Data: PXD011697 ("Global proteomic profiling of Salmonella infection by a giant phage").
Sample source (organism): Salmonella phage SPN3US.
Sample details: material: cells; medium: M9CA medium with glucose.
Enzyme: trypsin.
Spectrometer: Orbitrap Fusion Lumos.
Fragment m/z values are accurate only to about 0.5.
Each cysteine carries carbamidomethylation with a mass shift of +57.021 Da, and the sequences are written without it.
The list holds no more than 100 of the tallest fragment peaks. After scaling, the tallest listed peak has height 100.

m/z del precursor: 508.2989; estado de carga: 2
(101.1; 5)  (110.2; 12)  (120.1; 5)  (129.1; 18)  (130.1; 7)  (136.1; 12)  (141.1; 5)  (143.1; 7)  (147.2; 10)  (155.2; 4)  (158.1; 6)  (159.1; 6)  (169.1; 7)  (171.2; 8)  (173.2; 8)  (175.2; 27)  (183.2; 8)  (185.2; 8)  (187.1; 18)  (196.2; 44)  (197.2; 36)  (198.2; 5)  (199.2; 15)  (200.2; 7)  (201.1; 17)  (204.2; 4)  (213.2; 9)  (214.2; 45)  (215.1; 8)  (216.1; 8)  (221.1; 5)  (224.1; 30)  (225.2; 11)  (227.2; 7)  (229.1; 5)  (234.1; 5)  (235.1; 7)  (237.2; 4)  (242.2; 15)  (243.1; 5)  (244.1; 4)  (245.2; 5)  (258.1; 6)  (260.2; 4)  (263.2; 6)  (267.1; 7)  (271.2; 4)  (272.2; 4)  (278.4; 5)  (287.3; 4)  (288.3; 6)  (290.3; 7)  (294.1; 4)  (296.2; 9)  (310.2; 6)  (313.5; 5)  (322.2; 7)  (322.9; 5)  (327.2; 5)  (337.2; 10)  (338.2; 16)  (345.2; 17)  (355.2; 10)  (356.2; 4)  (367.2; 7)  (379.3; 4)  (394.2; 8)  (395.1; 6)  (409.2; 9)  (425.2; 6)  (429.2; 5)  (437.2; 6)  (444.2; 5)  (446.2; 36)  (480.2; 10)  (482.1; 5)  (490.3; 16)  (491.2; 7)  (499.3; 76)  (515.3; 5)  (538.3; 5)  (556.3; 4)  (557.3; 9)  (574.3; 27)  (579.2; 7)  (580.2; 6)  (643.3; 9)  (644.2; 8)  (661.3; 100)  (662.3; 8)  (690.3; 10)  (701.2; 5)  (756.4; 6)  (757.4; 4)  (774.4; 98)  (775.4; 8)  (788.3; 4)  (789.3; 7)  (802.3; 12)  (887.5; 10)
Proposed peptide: QLLSQTGLR
Match probability: 99%
Molecular formula: C43H78N14O14; Mass error: +1.0 ppm; Bond coverage: 7 of 8; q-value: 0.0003; Precursor neutral mass: 1014.583 Da; Order taken from the database: G7-L8
Assigned peaks:
101.1,a1+
158.1,y1-NH3+
175.2,y1+
214.2,a2+
224.1,b2-H2O+
242.2,b2+
337.2,b3-H2O+
338.2,b3-NH3+
345.2,y3+
355.2,b3+
425.2,b4-NH3+
429.2,y4-NH3+
446.2,y4+
499.3,prec-H2O++
556.3,y5-H2O+
557.3,y5-NH3+
574.3,y5+
643.3,y6-H2O+
661.3,y6+
662.3,y6+ M+1
756.4,y7-H2O+
774.4,y7+
775.4,y7+ M+1
887.5,y8+